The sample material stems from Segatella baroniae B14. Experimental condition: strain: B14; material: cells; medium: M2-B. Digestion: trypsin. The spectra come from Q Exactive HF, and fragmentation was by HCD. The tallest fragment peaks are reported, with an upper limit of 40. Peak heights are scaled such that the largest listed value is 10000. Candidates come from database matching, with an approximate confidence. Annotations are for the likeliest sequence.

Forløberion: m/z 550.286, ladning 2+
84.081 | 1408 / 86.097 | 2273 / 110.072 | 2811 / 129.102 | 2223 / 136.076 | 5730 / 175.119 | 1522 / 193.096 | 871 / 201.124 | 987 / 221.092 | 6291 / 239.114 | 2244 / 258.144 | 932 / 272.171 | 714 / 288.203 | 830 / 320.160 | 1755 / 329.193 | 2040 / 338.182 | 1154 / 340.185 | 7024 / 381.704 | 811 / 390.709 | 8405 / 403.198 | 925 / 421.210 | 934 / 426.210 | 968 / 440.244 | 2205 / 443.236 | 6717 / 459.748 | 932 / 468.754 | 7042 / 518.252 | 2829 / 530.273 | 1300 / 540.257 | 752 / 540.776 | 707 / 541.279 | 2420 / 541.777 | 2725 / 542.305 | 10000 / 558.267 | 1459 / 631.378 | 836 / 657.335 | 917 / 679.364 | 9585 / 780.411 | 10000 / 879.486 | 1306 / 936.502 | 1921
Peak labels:
110.072,imm H
136.076,imm Y
175.119,y1
193.096,a2
201.124,internal VT
221.092,b2
239.114,internal TH
258.144,internal GVT
272.171,y2
320.160,b3
329.193,y3
338.182,internal VTH
340.185,y6²⁺
381.704,y7-H2O²⁺
390.709,y7²⁺
403.198,b4-H2O
421.210,b4
426.210,y4-NH3
440.244,y8²⁺
443.236,y4
459.748,y9-H2O²⁺
468.754,y9²⁺
530.273,a5
540.257,b5-H2O
541.279,precursor-H2O²⁺
541.777,precursor-NH3²⁺
542.305,y5
558.267,b5
657.335,b6
679.364,y6
780.411,y7
879.486,y8
936.502,y9
Assignment: YGVTHVNGPR
Confidence: 99%
Mods: none
Chemical formula: C48H74N16O14
Matched intensity: 90%
Cleavages seen: 9 of 9
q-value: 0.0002
Protein: Uncharacterized protein (PBR_1468, D8DTI4)
Location: 344-353
Observed mass: 1098.557 Da